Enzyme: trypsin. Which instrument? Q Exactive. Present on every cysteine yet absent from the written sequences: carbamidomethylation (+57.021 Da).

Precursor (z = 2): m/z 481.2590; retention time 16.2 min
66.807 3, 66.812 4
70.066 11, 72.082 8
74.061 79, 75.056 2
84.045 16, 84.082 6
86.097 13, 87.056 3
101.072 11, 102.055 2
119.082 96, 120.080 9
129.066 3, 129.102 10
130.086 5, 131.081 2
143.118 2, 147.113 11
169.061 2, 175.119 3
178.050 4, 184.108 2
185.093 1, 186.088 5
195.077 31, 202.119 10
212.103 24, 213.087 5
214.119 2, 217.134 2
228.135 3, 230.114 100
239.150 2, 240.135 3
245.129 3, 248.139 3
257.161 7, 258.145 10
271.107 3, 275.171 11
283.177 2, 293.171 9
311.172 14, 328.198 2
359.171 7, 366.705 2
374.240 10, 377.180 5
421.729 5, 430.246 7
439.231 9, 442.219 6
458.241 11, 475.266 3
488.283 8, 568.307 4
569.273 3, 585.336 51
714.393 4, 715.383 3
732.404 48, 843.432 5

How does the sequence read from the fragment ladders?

With a charge of 2+, the precursor at m/z 481.2590 amounts to 960.503 Da as a neutral molecule.

Starting from water plus a proton (19.018), the y series reads from the C-terminus:
y1 147.113: +128.095 = K
y2 275.171: +128.058 = Q
y3 374.240: +99.069 = V
y4 488.283: +114.043 = N
y5 585.336: +97.053 = P
y6 732.404: +147.068 = F
Remainder from the last y ion to MH+: 229.11 = a gap, perhaps Q + T

We read the b series from the N-terminus, starting from a proton (1.007):
b2 230.114: +229.107 = a gap, perhaps Q + T
b3 377.180: +147.066 = F

What the steps support is <229.107>FPNVQK; they leave the rest open.

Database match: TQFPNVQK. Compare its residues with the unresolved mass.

TQ accounts for the 229.107 gap (calc. 229.106).
The peptide's calculated mass is 960.503 Da.

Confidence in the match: very strong, 99%
Peak identities:
y1: 147.11
y2: 275.17
y3: 374.24
y4: 488.28
y5: 585.34
y5²⁺: 293.17
y6: 732.40
y6²⁺: 366.71
b2: 230.11
b3: 377.18
y1-H2O: 129.10
y1-NH3: 130.09
y2-H2O: 257.16
y2-NH3: 258.15
y5-NH3: 568.31
y6-NH3: 715.38
y7-NH3: 843.43
b2-H2O: 212.10
b2-NH3: 213.09
b3-H2O: 359.17
a1: 74.06
a2: 202.12
NV internal: 214.12
FP-CO internal: 217.13
VQ internal: 228.14
FP internal: 245.13
PNV internal: 311.17
PNVQ internal: 439.23
FPNV internal: 458.24
immonium P: 70.07
immonium V: 72.08
immonium Q-NH3: 84.05
immonium K-NH3: 84.08
immonium N: 87.06
immonium Q: 101.07
immonium F: 120.08